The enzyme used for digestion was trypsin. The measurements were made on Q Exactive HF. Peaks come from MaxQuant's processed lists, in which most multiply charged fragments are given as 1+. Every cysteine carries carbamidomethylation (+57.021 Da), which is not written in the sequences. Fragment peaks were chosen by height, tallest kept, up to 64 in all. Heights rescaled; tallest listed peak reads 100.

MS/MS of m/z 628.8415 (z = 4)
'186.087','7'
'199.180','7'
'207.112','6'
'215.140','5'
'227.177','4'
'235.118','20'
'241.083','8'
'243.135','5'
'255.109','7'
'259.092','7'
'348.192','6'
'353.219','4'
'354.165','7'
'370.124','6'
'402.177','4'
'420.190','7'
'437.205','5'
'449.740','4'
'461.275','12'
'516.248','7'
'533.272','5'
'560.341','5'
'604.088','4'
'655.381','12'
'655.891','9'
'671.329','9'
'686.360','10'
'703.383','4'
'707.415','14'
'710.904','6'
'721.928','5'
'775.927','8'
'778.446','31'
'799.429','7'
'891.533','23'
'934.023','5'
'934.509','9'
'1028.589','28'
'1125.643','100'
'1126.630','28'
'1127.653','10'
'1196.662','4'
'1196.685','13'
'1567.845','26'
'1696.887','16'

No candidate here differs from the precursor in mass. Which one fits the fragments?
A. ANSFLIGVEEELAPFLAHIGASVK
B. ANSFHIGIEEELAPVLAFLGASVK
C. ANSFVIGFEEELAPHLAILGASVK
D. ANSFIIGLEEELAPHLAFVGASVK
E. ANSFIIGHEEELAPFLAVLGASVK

(D)

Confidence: high, 99%
Peak assignments:
  461.275 y5
  560.341 y6
  707.415 y7
  778.446 y8
  891.533 y9
  1028.589 y10
  1125.643 y11
  1196.685 y12
  655.381 y13^2
  1567.845 y15
  1696.887 y16
  186.087 b2
  420.190 b4
  533.272 b5
  703.383 b7
  710.904 y14-H2O^2
  775.927 y15-NH3^2
  255.109 b3-H2O
  402.177 b4-H2O
  516.248 b5-NH3
  686.360 b7-NH3
  799.429 b8-NH3
  199.180 int II-CO
  215.140 int LE-CO
  227.177 int II
  235.118 int PH
  241.083 int EE-H2O
  243.135 int LE
  259.092 int EE
  348.192 int SFI